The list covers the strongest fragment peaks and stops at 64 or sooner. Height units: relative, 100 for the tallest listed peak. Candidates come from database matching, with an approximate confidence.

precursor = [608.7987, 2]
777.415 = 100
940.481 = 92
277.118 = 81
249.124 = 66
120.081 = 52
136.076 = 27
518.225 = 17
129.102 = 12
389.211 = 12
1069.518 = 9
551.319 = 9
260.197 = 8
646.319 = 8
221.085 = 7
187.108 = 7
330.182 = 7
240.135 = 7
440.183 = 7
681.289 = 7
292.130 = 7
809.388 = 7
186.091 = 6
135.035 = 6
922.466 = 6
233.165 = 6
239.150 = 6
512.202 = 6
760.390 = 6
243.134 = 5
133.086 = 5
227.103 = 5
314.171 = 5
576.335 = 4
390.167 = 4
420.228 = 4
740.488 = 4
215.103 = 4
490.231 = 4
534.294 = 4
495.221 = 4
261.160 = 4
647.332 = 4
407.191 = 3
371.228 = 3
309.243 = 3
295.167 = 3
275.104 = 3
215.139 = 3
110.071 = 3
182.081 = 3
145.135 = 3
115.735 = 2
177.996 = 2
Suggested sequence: FEYPEYQKI [99%]
Mods: none | Chemical formula: C59H81N11O17 | Monoisotopic mass: 1215.5812 Da | Intensity explained: 77% | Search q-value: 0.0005 | Protein match: GPI inositol-deacylase (PGAP1, Q75T13) | Protein positions: 43-51 | Taxon: Homo sapiens | Precursor neutral mass: 1215.583 Da
Marked peaks:
- 777.415: y6
- 940.481: y7
- 277.118: b2
- 249.124: a2
- 120.081: imm. F
- 136.076: imm. Y
- 518.225: PEYQ internal
- 389.211: y6++
- 1069.518: y8
- 551.319: y4
- 260.197: y2
- 646.319: PEYQK internal
- 440.183: b3
- 292.130: YQ internal
- 922.466: y7-H2O
- 760.390: y6-NH3
- 227.103: PE internal
- 390.167: EYP internal
- 420.228: YQK internal
- 534.294: y4-NH3
- 371.228: y3-NH3

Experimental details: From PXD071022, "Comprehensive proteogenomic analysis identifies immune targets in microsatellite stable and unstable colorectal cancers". Derived from Homo sapiens. The sample: material: primary tumor tissue (large intestine); clinical group: mucinous adenocarcinoma; extract: HLA class I peptides (W6/32 immunoprecipitation). Which protease was used? None; the peptides were measured undigested. Spectrometer: Orbitrap Ascend.